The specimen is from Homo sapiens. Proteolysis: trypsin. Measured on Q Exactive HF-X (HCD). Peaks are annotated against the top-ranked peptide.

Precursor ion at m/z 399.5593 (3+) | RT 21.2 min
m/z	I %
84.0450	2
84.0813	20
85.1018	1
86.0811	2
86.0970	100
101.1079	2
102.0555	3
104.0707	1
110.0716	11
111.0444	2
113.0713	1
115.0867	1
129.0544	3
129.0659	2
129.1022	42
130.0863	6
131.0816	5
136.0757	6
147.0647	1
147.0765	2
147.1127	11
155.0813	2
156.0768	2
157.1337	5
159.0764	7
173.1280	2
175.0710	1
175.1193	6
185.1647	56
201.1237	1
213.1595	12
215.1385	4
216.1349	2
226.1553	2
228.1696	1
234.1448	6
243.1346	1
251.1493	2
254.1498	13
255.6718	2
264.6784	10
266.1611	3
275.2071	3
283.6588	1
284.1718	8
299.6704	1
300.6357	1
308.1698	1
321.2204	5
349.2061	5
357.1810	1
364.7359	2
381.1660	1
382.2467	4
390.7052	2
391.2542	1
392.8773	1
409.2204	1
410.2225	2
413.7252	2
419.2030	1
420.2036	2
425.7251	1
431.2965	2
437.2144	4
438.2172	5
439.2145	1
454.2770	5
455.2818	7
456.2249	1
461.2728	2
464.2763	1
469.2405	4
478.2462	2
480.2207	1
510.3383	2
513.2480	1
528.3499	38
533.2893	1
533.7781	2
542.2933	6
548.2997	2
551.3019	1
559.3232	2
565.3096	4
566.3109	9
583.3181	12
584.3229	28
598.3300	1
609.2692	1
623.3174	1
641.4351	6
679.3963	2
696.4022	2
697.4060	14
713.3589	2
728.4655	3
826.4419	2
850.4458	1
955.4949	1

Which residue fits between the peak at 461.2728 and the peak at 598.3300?
They sit 137.0572 apart, and that matches histidine (H) (residue mass 137.0589).

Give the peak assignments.
84.0450 → immonium E-H2O
84.0813 → immonium K-NH3
86.0970 → immonium L/I
101.1079 → immonium K
102.0555 → immonium E
110.0716 → immonium H
129.1022 → y1-H2O
130.0863 → y1-NH3
147.1127 → y1
216.1349 → y2-H2O
234.1448 → y2
299.6704 → y5 2+
357.1810 → y6 2+
413.7252 → y7 2+
425.7251 → b7 2+
461.2728 → y4
469.2405 → y8-H2O 2+
478.2462 → y8 2+
480.2207 → int LDHN
533.2893 → y9-H2O 2+
533.7781 → y9-NH3 2+
542.2933 → y9 2+
598.3300 → y5
713.3589 → y6
826.4419 → y7
850.4458 → b7

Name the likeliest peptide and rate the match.
1) IKELDHNISK (99%)

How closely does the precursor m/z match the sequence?
Since the calculated m/z is 399.5593, the error works out to 0.0 ppm.

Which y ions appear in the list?
y1, y2, y4, y5, y6, y7, y8 and y9.

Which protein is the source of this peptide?
Structural maintenance of chromosomes protein 2 (SMC2, O95347), residues 910 to 919.

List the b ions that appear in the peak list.
b7.